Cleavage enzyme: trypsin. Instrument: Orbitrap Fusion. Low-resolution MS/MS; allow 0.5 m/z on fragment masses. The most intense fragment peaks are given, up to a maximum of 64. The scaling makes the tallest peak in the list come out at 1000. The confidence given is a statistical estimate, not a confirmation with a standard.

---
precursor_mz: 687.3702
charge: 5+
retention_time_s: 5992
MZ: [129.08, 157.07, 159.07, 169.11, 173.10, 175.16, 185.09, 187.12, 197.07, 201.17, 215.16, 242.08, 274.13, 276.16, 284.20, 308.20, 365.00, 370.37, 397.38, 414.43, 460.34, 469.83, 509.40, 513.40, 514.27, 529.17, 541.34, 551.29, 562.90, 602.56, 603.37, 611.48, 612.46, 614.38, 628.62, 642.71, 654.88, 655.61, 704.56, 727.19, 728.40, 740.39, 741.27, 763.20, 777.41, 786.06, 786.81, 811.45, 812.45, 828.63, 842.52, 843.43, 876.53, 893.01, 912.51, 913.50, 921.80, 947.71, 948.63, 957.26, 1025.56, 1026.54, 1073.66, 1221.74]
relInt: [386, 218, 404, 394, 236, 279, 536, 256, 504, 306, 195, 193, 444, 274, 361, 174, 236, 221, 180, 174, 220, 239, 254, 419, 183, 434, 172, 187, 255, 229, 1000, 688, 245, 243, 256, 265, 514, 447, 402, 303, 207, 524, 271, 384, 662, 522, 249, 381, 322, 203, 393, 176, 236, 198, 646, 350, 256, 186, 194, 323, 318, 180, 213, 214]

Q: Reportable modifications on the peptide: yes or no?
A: Modifications to report: none.

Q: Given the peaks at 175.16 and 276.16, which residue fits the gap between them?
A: The spacing of 101.00 matches threonine (T), whose residue mass is 101.05.

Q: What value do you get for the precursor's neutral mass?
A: 3431.815 Da; that is (m/z − 1.00728) times 5.

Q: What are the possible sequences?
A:
1) KLDAADLDVDKVADTLTGALVSPVITAHPTETR (confidence 0.99)

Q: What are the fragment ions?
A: y1-H2O 157.07, y1 175.16, y2 276.16, y9++ 513.40, y10++ 562.90, y5 603.37, y11++ 611.48, b6 614.38, b12++ 642.71, y12++ 654.88, y19+++ 655.61, y13++ 704.56, y6 740.39, y6 isotope 741.27, b15++ 786.06, y7 811.45, b8 or b16++ 842.52, b17++ 893.01, y8 912.51, y8 isotope 913.50, b18++ 921.80, b19++ 957.26, y9 1025.56, y9 isotope 1026.54, y11 1221.74

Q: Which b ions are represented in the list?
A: b6, b12, b15, b17, b18 and b19.